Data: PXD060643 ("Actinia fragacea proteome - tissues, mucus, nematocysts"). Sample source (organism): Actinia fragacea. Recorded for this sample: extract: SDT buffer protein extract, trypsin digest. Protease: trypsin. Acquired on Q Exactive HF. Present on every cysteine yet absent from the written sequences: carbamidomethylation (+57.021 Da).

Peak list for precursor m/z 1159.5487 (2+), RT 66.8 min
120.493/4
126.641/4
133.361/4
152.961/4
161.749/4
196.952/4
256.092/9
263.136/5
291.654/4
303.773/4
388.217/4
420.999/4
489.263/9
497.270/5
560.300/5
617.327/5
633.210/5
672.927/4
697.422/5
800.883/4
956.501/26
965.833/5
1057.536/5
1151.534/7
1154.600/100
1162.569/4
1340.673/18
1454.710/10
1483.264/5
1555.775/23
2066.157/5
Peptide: GSEFNDITNWPTPGELATSGPK 90%
Modified residues: none
Calculated mass: 2317.0863 Da
Error: -1.5 ppm
Share of listed intensity explained: 70%
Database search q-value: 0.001
Protein: La-related protein 1B-like (LOC116291868, A0A6P8HJB4)
Protein positions: 106-127
Explained peaks: 256.092 is b_3-H2O, 388.217 is y_4, 489.263 is y_5, 560.300 is y_6, 633.210 is b_6-NH3, 956.501 is y_10, 1057.536 is y_11, 1154.600 is y_12, 1340.673 is y_13, 1454.710 is y_14, 1555.775 is y_15